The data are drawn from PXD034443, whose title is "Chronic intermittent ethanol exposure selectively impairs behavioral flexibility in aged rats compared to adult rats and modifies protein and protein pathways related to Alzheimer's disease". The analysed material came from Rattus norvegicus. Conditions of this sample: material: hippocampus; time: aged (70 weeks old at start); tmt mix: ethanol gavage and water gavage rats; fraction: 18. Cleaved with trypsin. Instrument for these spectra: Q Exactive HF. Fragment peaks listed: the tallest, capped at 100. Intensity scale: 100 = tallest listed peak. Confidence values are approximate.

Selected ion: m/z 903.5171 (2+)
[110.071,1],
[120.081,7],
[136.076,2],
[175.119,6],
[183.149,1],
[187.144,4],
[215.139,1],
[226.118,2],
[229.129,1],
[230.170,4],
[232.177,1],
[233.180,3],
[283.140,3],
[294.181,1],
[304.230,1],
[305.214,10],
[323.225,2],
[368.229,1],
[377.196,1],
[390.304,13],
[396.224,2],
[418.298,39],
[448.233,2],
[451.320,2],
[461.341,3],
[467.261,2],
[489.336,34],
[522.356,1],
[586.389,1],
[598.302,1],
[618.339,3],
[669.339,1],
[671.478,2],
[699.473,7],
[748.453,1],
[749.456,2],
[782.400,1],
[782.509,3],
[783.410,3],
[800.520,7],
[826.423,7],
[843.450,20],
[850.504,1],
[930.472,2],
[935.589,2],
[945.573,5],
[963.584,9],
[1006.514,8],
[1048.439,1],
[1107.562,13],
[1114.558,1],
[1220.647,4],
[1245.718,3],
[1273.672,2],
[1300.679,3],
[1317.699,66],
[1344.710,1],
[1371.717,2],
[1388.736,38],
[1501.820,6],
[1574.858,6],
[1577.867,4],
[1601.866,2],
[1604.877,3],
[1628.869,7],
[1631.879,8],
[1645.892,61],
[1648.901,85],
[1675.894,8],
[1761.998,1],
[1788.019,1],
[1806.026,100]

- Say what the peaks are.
  136.08 imm. Y; 175.12 y_1; 187.14 IT-CO internal; 215.14 IT internal; 226.12 PQ internal; 229.13 y_2-NH3; 283.14 PQG internal; 305.21 whole tag; 377.20 y_3; 390.30 a_1; 396.22 PQGL internal; 418.30 b_1; 448.23 y_4; 461.34 a_2; 467.26 PQGLA internal; 489.34 b_2; 586.39 b_3; 598.30 PQGLAM internal; 618.34 y_6; 671.48 a_4; 699.47 b_4; 782.51 b_5-H2O; 800.52 b_5; 826.42 y_8-NH3; 843.45 y_8; 935.59 a_6; 945.57 b_6-H2O; 963.58 b_6; 1006.51 y_9; 1107.56 y_10; 1220.65 y_11; 1245.72 b_9; 1300.68 y_12-NH3; 1317.70 y_12; 1371.72 y_13-NH3; 1388.74 y_13; 1806.03 parent

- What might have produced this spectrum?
  [TMTpro]-LAPITYPQGLAMAR, confident